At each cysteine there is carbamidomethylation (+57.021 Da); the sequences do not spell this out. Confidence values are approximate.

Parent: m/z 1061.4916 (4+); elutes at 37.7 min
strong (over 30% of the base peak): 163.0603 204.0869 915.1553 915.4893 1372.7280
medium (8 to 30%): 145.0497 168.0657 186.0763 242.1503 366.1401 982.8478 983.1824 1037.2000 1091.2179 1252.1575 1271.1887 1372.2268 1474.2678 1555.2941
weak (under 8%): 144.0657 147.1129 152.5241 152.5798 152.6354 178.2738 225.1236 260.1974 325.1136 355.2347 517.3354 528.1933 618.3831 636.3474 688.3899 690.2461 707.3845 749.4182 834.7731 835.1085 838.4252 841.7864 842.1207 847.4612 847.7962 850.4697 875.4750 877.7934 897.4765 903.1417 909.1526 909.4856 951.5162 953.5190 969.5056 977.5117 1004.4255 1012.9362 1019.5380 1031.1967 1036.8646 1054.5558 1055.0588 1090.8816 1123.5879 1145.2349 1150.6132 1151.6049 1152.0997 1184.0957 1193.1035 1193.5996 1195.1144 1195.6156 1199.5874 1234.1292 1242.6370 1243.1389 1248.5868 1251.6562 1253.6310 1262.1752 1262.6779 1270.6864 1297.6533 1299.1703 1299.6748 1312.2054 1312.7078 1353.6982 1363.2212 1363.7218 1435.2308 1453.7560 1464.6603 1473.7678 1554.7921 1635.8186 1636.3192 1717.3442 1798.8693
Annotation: y1 (147.1129), y2 (260.1974), y5 (517.3354), y6 (618.3831), y7 (749.4182), y8 (850.4697), y9 (951.5162), b2 (242.1503), b3 (355.2347), b6 (636.3474), b7 (707.3845), b8 (838.4252), b2-NH3 (225.1236), HexNAc fragment oxonium (144.0657), HexNAc-2H2O oxonium (168.0657), HexNAc-H2O oxonium (186.0763), HexNAc oxonium (204.0869), HexHexNAc oxonium (366.1401), Hex2HexNAc oxonium (528.1933), Y0^3 (847.4612), Y1^3 (915.1553), Y2^3 (982.8478), Y3^3 (1036.8646), Y4^3 (1090.8816), Y0^2 (1270.6864), Y1^2 (1372.2268), Y2^2 (1473.7678), Y3^2 (1554.7921), Y4^2 (1635.8186), Y0^3 isotope (847.7962), Y1^3 isotope (915.4893), Y3^3 isotope (1037.2000), Y4^3 isotope (1091.2179), Y0^2 isotope (1271.1887), Y1^2 isotope (1372.7280), Y2^2 isotope (1474.2678)
Assignment: LQLSGHAMPRLAVTN[Glycan:HexNAc2Hex8]TTMTGTVLK 0.90
Mods: an N-glycan of composition HexNAc2Hex8 on N15
Calculated mass: 4241.9428 Da
Error: -1.3 ppm
Explained intensity: 63%
Protein match: Stromal interaction molecule 1 (STIM1, Q13586)

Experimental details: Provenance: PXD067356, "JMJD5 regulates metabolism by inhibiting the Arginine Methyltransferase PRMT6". The study's record names Homo sapiens and Mus musculus. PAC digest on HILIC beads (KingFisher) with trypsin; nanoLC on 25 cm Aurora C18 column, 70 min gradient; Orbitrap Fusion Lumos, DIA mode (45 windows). Recorded for this sample: genotype: JMJD5 catalytically dead mutant. The digestion used trypsin. The instrument was Orbitrap Fusion Lumos, and the fragmentation method was HCD.